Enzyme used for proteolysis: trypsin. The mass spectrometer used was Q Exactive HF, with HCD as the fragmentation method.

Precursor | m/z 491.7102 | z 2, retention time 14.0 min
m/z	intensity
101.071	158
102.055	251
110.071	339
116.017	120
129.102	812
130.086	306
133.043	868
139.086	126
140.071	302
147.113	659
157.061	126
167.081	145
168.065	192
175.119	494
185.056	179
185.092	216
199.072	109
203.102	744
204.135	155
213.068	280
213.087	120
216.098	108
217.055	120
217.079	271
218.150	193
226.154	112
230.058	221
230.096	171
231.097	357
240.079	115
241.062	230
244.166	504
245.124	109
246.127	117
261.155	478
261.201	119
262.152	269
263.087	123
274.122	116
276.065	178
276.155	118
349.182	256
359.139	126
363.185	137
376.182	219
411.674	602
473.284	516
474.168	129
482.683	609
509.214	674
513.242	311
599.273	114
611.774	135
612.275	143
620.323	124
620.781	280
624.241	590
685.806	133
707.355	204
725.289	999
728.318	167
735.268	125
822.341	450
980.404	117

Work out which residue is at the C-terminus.
It is lysine (K).

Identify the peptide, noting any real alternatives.
C(+57.02)DSTSSTPK, 0.98

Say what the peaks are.
129.10 y_1-H2O | 130.09 y_1-NH3 | 133.04 a_1 | 147.11 y_1 | 226.15 y_2-H2O | 244.17 y_2 | 276.07 b_2 | 620.32 y_6 | 707.36 y_7
Probable second peptide in the scan: C(+57.02)PTDC(+57.02)SSR/2 at m/z 491.69, with 175.12 y_1 | 262.15 y_2 | 349.18 y_3 | 359.14 b_3 | 474.17 b_4 | 509.21 y_4 | 624.24 y_5 | 725.29 y_6 | 822.34 y_7